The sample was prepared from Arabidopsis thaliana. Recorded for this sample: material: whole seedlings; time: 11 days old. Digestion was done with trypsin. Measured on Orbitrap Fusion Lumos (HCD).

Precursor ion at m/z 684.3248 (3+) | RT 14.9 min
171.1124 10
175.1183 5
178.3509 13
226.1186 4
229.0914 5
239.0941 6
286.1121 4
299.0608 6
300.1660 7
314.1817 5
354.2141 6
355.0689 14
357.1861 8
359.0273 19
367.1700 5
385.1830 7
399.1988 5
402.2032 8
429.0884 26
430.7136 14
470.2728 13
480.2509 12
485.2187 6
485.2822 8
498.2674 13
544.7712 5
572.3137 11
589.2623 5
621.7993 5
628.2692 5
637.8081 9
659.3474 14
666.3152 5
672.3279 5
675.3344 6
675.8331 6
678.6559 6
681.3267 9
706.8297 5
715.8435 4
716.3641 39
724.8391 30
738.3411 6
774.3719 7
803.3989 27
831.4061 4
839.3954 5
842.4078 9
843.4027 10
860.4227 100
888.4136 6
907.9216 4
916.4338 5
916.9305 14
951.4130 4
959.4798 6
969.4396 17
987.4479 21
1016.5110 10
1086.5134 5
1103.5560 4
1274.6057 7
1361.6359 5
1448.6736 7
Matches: unidentified
Precursor neutral mass: 2049.953 Da